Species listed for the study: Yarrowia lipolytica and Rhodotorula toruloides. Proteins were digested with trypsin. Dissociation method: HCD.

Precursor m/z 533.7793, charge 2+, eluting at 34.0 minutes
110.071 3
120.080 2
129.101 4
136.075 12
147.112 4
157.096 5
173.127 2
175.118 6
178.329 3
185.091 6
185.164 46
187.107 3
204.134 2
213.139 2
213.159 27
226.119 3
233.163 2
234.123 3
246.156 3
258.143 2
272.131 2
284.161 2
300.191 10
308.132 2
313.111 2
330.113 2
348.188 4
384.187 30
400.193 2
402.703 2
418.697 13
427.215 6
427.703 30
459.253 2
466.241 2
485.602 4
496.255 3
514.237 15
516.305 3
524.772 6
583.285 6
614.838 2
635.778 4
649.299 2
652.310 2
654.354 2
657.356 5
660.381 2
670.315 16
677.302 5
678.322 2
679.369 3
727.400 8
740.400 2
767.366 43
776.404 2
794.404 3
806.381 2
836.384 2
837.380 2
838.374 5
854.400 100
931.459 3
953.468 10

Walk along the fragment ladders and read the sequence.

The neutral mass of the precursor (m/z 533.7793, 2+) is 1065.544 Da.

Stepping through the y ions from the C-terminus, beginning from water plus a proton (19.018):
y1 175.118: +156.100 = R
y ion 496.255: +321.137 = a gap, left open
y ion 583.285: +87.030 = S
y ion 670.315: +87.030 = S
y ion 767.366: +97.051 = P
y ion 854.400: +87.034 = S
y ion 953.468: +99.068 = V
Final y -> MH+: 113.08 = L/I

b series, read from the N-terminus, starting from a proton (1.007):
b2 213.159: +212.152 = a gap consistent with L/I + V
b3 300.191: +87.032 = S

Partial sequence: LVSPSS{321.137}R. L = Leu or Ile.

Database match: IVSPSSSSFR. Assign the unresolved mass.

- SSF: calculated 321.132, observed 321.137
Total: 1065.545 Da calculated, 1065.544 Da from the precursor.

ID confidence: 0.99
Assignments: 854.400 (y8+), 185.164 (a2+), 767.366 (y7+), 427.703 (y8++), 384.187 (y7++), 213.159 (b2+), 670.315 (y6+), 418.697 (y8-H2O++), 953.468 (y9+), 300.191 (b3+), 583.285 (y5+), 175.118 (y1+), 524.772 (prec-H2O++), 185.091 (internal SP), 157.096 (internal SP-CO), 187.107 (internal VS), 496.255 (y4+), 837.380 (y8-NH3+), 120.080 (imm F), 836.384 (y8-H2O+), 652.310 (y6-H2O+), 284.161 (internal VSP)
Probable co-eluting peptide: RDQNYPGAIAIHHPNVAEK [z=4] - 147.112 (y1+), 400.193 (b3+), 514.237 (b4+), 657.356 (y6+), 677.302 (b5+)